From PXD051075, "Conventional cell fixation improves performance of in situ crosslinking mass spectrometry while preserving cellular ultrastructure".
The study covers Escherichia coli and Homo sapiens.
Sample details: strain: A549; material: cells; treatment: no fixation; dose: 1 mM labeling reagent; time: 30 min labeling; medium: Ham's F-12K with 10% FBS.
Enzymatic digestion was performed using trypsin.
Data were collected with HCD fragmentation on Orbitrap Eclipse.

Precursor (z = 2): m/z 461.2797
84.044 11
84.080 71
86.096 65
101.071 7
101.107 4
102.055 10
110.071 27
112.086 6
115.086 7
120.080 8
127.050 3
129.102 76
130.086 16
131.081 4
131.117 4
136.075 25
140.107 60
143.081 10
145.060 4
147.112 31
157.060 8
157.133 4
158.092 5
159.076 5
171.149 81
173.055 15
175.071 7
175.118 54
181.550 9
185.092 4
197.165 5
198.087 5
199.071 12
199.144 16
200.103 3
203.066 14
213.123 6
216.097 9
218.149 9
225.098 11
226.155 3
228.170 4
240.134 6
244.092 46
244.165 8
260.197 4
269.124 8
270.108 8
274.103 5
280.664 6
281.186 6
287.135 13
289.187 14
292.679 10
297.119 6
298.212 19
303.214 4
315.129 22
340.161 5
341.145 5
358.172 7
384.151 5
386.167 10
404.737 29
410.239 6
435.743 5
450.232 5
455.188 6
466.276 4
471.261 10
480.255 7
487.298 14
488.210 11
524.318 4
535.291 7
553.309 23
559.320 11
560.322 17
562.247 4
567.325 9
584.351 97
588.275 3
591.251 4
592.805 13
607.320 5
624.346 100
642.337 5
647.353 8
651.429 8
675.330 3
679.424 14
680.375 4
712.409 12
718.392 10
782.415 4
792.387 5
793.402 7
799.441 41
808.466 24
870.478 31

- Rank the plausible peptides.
  LK[+56.0262]ASYKR (confidence 90%)

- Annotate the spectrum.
  175.118 -> y1+ | 303.214 -> y2+ | 466.276 -> y3+ | 553.309 -> y4+ | 624.346 -> y5+ | 808.466 -> y6+ | 404.737 -> y6++ | 298.212 -> b2+ | 158.092 -> y1-NH3+ | 607.320 -> y5-NH3+ | 281.186 -> b2-NH3+ | 450.232 -> internal ASYK | 84.080 -> K-NH3 immonium | 86.096 -> L/I immonium | 101.107 -> K immonium | 112.086 -> R-NH3 immonium | 136.075 -> Y immonium

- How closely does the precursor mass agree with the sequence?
  Expected m/z 461.2795; deviation +0.5 ppm.

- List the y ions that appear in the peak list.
  y1, y2, y3, y4, y5 and y6.